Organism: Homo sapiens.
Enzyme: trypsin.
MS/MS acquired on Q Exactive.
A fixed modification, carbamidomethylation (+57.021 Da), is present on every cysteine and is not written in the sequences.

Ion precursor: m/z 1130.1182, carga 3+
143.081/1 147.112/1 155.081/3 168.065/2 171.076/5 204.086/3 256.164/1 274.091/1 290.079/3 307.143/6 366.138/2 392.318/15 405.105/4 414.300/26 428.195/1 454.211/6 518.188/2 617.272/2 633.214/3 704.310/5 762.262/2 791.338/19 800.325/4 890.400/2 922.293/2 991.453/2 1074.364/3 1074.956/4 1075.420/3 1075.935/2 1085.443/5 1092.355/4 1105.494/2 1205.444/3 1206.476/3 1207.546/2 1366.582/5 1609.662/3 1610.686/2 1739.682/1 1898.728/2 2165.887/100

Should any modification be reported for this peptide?
No, nothing to report.

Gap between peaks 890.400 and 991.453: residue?
Gap 101.053: threonine (T), residue mass 101.048.

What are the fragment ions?
2165.887 = y19; 791.338 = y6; 454.211 = y3; 307.143 = y2; 1366.582 = y11; 704.310 = y5; 1092.355 = b9-H2O; 405.105 = b3; 633.214 = b5; 1205.444 = b10-H2O; 155.081 = int. PG; 290.079 = b2; 1609.662 = y14; 922.293 = b7; 518.188 = b4; 1105.494 = y9; 617.272 = y4; 1898.728 = y16; 890.400 = y7; 762.262 = b6; 991.453 = y8; 147.112 = y1; 428.195 = int. PGIC

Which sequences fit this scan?
1. CEDIDECSTIPGICEGGECTNTVSSYFCK [firm]

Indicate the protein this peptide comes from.
Fibrillin-1 (FBN1, P35555), residues 286 to 314.

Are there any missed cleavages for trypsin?
No missed cleavages.

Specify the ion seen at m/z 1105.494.
Identity of m/z 1105.494: y9 - the last 9 residues (NTVSSYFCK), charge 1+.

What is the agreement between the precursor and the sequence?
The expected m/z is 1130.1188, making the error -0.5 ppm.